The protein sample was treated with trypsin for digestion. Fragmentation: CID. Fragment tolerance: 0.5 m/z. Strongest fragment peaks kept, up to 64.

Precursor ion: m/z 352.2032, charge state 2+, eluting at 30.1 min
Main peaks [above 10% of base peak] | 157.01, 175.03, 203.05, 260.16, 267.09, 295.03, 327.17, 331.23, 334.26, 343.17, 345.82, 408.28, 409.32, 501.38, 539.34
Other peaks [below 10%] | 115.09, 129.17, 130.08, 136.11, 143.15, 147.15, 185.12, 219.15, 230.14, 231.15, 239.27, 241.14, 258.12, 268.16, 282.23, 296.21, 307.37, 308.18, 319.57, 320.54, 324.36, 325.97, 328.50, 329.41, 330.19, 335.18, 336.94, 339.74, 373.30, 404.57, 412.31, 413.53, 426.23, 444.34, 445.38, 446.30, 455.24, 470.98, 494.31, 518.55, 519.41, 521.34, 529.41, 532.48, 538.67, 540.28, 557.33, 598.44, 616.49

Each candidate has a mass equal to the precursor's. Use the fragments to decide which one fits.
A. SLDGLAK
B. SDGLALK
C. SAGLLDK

Best fit: B
How many b and y ions match? 5 for A, 9 for B and 4 for C.

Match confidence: 0.95
Fragment matches: 130.08 is y1-17; 147.15 is y1; 175.03 is a2; 203.05 is b2; 260.16 is b3 or y2; 331.23 is y3; 343.17 is p-18^2; 373.30 is b4; 426.23 is b5-18; 501.38 is y5; 539.34 is b6-18; 540.28 is b6-18 iso1; 557.33 is b6; 616.49 is y6